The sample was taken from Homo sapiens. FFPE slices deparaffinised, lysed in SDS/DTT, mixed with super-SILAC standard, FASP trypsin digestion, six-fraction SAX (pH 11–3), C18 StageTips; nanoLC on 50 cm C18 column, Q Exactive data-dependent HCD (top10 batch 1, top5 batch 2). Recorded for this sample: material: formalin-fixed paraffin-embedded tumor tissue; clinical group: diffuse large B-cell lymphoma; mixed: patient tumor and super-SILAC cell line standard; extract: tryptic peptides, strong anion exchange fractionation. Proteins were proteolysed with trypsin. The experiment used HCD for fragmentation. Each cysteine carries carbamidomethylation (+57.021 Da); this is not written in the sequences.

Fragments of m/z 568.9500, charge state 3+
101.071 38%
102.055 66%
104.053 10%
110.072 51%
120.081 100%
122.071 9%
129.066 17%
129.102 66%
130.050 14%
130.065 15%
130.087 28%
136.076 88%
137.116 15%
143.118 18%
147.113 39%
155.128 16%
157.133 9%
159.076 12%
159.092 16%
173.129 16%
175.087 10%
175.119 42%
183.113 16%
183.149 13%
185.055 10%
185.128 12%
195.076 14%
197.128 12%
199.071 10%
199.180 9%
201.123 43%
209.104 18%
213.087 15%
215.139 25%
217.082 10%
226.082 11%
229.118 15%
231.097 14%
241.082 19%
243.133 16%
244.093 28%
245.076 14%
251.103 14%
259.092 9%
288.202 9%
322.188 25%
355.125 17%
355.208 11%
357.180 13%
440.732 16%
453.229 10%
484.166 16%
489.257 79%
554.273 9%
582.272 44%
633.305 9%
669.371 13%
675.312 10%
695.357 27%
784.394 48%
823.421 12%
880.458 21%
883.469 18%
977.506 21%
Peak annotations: 147.113 is y1 +K; 880.458 is y8; 440.732 is y8++; 977.506 is y9 +P; 489.257 is y9++; 259.092 is b2 +EE; 129.102 is y1-H2O; 130.087 is y1-NH3; 241.082 is b2-H2O; 355.125 is b3-H2O; 484.166 is b4-H2O; 102.055 is a1; 231.097 is a2; 357.180 is internal NEI; 675.312 is internal PPDHLN[+0.9840]; 110.072 is immonium H
Top candidate: EENEILPPDHLN[+0.9840]GVK (fairly high)
Modifications: deamidation on N12; Error: -5.0 ppm; Matched intensity: 33%; Cleavages seen: 4 of 14; Protein match: 45 kDa calcium-binding protein (SDF4, Q9BRK5); Protein positions: 52-66; Species: Homo sapiens; Residues whose order the peaks leave open: N3-L6, P8-V14